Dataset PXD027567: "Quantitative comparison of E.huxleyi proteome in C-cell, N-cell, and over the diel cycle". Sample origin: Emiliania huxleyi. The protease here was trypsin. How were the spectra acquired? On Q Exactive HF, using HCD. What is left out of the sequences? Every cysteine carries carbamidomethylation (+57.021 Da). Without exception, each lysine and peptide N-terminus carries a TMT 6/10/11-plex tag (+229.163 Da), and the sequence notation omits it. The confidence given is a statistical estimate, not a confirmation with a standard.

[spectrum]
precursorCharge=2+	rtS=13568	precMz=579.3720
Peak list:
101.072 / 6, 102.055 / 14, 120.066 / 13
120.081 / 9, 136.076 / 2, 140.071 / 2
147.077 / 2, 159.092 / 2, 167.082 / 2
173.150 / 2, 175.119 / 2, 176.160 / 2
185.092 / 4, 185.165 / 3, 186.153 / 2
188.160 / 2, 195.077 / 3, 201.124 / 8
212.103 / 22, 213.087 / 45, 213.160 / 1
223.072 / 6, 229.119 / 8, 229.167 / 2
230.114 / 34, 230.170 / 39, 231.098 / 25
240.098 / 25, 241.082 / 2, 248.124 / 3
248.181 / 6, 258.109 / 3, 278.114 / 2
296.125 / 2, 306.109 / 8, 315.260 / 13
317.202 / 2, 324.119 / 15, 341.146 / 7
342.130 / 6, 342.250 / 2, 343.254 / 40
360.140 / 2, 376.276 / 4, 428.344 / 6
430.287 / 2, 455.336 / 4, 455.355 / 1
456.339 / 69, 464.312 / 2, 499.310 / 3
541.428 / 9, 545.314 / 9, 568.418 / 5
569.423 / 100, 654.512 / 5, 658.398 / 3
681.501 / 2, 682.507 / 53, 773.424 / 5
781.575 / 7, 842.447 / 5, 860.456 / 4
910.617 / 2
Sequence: LLLLVEQT
Posterior probability: 99%
PTMs: only the fixed ones
Formula: C51[13C]4H97N10[15N]O15
Explained intensity: 70%
Bonds covered: 7 of 7
Protein: Stage V sporulation protein S (EMIHUDRAFT_370690, R1BYH0)
Position in protein: 218-225
Protein's organism: Emiliania huxleyi
Measured neutral mass: 1156.729 Da
What each peak is: 101.072 [immonium Q], 102.055 [y1-H2O+], 120.066 [y1+], 185.165 [LV-CO internal], 201.124 [VE-CO internal], 213.160 [LV internal], 229.119 [VE internal], 230.114 [y2-H2O+], 230.170 [whole tag], 231.098 [y2-NH3+], 240.098 [EQ-H2O internal], 248.124 [y2+], 258.109 [EQ internal], 315.260 [a1+], 343.254 [b1+], 360.140 [y3-NH3+], 428.344 [a2+], 456.339 [b2+], 541.428 [a3+], 569.423 [b3+], 654.512 [a4+], 682.507 [b4+], 781.575 [b5+], 910.617 [b6+]